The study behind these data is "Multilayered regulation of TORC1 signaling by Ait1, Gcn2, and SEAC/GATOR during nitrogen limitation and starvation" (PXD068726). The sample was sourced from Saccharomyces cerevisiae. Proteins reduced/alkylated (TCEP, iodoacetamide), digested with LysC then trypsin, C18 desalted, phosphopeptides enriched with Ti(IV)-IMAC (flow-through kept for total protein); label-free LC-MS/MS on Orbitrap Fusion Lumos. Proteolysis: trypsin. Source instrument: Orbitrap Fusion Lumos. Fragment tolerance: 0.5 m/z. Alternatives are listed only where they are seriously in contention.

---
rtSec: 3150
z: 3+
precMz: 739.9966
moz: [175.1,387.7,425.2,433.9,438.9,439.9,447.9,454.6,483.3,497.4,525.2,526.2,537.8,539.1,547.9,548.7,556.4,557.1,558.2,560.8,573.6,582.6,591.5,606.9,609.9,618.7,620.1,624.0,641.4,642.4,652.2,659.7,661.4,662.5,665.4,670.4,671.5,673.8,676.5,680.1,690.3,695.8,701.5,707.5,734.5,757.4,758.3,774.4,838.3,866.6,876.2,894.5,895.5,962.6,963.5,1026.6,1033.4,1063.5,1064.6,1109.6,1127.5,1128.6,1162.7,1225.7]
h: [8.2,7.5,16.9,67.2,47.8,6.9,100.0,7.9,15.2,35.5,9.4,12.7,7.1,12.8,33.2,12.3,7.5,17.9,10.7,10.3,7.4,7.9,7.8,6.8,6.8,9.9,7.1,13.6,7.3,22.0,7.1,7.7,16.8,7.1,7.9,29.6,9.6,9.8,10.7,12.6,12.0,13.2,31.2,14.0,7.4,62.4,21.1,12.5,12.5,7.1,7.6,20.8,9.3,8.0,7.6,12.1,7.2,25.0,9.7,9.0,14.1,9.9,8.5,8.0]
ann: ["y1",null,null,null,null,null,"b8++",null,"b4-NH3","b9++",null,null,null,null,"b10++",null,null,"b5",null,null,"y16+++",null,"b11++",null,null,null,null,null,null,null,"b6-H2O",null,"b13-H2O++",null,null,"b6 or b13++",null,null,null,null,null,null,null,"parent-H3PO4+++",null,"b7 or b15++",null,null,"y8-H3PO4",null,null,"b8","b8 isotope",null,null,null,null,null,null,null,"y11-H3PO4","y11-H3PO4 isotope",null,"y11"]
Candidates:
#1 RSQQGLSHVTSTGSSS(ph)SM(ox)ER (0.40)
#2 RSQQGLSHVTSTGSS(ph)SSM(ox)ER (0.25)
#3 RSQQGLSHVTSTGSSSS(ph)M(ox)ER (0.20)
#4 RSQQGLSHVTSTGS(ph)SSSM(ox)ER (0.10)
Same sequence; the site is what is uncertain.
Protein match: Cell wall assembly regulator SMI1 (SMI1, P32566); Location: 187-206; Organism: Saccharomyces cerevisiae; Neutral mass: 2216.968 Da